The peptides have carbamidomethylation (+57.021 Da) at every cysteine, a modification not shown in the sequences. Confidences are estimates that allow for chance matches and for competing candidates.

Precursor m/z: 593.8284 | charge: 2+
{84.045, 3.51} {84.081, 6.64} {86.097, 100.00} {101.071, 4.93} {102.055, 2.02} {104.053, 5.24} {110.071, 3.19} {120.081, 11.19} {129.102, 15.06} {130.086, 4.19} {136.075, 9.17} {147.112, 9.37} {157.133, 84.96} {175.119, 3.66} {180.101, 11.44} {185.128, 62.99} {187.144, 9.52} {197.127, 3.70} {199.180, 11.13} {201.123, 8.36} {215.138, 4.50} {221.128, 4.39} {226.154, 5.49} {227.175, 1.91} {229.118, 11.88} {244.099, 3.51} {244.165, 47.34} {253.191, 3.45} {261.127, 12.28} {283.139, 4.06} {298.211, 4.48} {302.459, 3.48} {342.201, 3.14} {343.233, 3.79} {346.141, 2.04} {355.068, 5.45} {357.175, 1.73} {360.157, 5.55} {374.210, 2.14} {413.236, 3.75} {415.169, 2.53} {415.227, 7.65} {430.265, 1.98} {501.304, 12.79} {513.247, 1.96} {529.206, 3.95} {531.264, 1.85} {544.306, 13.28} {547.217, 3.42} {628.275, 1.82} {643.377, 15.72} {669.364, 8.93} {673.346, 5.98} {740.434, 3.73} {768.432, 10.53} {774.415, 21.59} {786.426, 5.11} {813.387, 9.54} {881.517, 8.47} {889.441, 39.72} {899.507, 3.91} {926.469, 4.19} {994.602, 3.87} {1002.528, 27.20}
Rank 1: ALLDMVNSVPK, probability 99%
Cleavages seen: 9 of 10 | Precursor neutral mass: 1185.642 Da | Stretches of unproven order: A1-L2
Assigned peaks: 147.112 is y1+ | 244.165 is y2+ | 343.233 is y3+ | 430.265 is y4+ | 544.306 is y5+ | 643.377 is y6+ | 774.415 is y7+ | 889.441 is y8+ | 1002.528 is y9+ | 185.128 is b2+ | 298.211 is b3+ | 413.236 is b4+ | 129.102 is y1-H2O+ | 130.086 is y1-NH3+ | 226.154 is y2-H2O+ | 926.469 is b9-NH3+ | 157.133 is a2+ | 197.127 is internal VP | 199.180 is internal LL-CO | 201.123 is internal LD-CO | 227.175 is internal LL | 229.118 is internal LD | 342.201 is internal LLD | 346.141 is internal DMV | 360.157 is internal LDM | 84.081 is imm(K-NH3) | 86.097 is imm(L/I) | 104.053 is imm(M)

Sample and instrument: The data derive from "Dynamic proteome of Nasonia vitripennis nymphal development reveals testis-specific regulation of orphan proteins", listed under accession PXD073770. The sample is from Nasonia vitripennis. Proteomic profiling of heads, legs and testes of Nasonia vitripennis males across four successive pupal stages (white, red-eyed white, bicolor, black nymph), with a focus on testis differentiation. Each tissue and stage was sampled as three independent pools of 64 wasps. Protease for the digest: trypsin. For these measurements the instrument was Q Exactive HF.